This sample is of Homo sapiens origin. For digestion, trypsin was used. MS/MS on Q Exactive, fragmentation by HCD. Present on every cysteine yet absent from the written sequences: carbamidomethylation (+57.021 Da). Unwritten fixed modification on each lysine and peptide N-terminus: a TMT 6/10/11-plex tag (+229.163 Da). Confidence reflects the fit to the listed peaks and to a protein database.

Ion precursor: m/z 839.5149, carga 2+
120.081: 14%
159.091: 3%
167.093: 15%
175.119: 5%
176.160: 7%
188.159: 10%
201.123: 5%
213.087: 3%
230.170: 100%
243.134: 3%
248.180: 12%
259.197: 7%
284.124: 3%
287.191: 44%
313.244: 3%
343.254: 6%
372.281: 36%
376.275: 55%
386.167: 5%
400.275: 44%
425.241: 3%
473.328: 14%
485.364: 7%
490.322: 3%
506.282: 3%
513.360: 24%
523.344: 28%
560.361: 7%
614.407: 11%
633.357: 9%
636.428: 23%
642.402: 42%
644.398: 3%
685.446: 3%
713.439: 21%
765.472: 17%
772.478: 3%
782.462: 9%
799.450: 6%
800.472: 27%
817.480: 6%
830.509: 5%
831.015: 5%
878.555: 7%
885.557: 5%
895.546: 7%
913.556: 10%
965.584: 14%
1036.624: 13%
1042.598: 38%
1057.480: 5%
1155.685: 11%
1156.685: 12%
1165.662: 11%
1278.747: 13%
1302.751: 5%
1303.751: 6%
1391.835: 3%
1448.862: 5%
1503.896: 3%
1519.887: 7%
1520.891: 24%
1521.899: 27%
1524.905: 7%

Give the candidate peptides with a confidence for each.
- GILEASLELFK | very high

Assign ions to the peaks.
[(120.081, "F immonium"), (201.123, "internal SL"), (230.170, "cleaved tag"), (243.134, "internal LE"), (259.197, "a1"), (287.191, "b1"), (372.281, "a2"), (376.275, "y1"), (400.275, "b2"), (485.364, "a3"), (513.360, "b3"), (523.344, "y2"), (614.407, "a4"), (636.428, "y3"), (642.402, "b4"), (685.446, "a5"), (713.439, "b5"), (765.472, "y4"), (772.478, "a6"), (782.462, "b6-H2O"), (800.472, "b6"), (830.509, "p-H2O^2"), (831.015, "p-H2O^2 13C"), (878.555, "y5"), (885.557, "a7"), (895.546, "b7-H2O"), (913.556, "b7"), (965.584, "y6"), (1036.624, "y7"), (1042.598, "b8"), (1155.685, "b9"), (1156.685, "b9 13C"), (1165.662, "y8"), (1278.747, "y9"), (1302.751, "b10"), (1303.751, "b10 13C"), (1391.835, "y10")]

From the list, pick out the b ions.
b1, b2, b3, b4, b5, b6, b7, b8, b9 and b10.

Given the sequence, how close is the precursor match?
Computed m/z 839.5132, giving +2.0 ppm error.

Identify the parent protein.
Transient receptor potential cation channel subfamily V member 2 (TRPV2, Q9Y5S1), residues 592 to 602.